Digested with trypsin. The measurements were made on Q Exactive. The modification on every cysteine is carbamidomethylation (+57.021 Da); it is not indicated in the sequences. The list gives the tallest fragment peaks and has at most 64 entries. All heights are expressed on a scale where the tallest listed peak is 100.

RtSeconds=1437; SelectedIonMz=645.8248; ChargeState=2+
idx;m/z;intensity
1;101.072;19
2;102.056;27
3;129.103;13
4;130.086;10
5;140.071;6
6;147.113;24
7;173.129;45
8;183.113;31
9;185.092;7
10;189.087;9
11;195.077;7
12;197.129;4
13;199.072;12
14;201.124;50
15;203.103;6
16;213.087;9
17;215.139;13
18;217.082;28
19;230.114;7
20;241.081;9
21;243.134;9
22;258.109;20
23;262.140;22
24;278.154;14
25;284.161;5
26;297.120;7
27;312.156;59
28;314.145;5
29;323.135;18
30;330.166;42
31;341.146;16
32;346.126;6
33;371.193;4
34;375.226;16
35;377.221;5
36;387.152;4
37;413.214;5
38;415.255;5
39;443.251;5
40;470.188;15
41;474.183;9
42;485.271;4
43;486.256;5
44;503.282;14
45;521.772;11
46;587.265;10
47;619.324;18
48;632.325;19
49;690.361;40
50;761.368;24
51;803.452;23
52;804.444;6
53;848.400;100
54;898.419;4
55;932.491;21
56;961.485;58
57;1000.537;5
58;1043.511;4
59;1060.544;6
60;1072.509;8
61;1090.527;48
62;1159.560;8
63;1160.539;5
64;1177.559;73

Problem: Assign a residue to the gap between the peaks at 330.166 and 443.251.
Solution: The peaks are 113.085 apart, matching leucine or isoleucine (L/I) with residue mass 113.084.

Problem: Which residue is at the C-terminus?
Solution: Lysine, K.

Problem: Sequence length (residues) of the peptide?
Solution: Length: 11 residues.

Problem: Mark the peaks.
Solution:
y1 +K: 147.11
y2 +D: 262.14
y3 +I: 375.23
y4 +Q: 503.28
y5 +E: 632.33
y6 +E: 761.37
y7 +S: 848.40
y8 +L: 961.49
y9 +E: 1090.53
y10 +S: 1177.56
b2 +IS: 201.12
b3 +E: 330.17
b4 +L: 443.25
y1-H2O: 129.10
y1-NH3: 130.09
y4-H2O: 485.27
y4-NH3: 486.26
y9-H2O: 1072.51
y10-NH3: 1160.54
b2-H2O: 183.11
b3-H2O: 312.16
b8-H2O: 898.42
a2: 173.13
a4: 415.26
int SE-CO: 189.09
int SE-H2O: 199.07
int EL-CO: 215.14
int SE: 217.08
int EQ-CO: 230.11
int EL: 243.13
int EQ: 258.11
int SEE: 346.13
int EQI: 371.19
int EEQ: 387.15
int SEEQ: 474.18
imm Q: 101.07
imm E: 102.06

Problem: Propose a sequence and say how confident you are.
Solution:
  ISELSEEQIDK (confident, 99%)